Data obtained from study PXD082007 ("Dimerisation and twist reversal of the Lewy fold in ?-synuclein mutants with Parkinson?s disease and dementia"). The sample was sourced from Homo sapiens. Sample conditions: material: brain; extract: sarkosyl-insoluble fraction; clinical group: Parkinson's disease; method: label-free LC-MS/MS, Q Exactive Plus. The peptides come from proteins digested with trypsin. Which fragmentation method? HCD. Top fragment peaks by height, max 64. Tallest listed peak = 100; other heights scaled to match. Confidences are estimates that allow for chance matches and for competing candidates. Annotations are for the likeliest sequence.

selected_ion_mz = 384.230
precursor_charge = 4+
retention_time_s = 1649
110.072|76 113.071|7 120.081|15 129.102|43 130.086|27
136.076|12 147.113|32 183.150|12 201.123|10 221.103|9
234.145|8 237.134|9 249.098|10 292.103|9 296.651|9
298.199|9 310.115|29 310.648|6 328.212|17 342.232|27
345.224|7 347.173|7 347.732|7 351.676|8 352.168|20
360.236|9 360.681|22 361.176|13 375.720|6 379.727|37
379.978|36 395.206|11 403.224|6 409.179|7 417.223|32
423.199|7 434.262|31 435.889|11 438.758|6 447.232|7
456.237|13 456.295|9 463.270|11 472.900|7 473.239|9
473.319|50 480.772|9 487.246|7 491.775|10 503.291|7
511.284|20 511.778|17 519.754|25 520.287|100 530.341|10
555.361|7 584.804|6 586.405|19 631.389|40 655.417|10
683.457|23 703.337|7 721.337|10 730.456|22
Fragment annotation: 147.113 [y1] | 360.236 [y3] | 473.319 [y4] | 586.405 [y5] | 683.457 [y6] | 342.232 [y6++] | 463.270 [b12+++] | 129.102 [y1-H2O] | 130.086 [y1-NH3] | 456.295 [y4-NH3] | 249.098 [b2-NH3] | 310.648 [b5-NH3++] | 721.337 [b6-NH3] | 360.681 [b6-H2O++] | 361.176 [b6-NH3++] | 417.223 [b7-H2O++] | 379.727 [p-H2O++++] | 379.978 [p-NH3++++] | 110.072 [imm(H)]
Top hit: QHRSQTLPIIRGK - highly likely, 90%
Modified residues: none | Molecular formula: C66H116N24O18 | Share of listed intensity explained: 44% | Bonds covered: 5 of 12 | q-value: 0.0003 | Order taken from the database: Q1-L7, R11-G12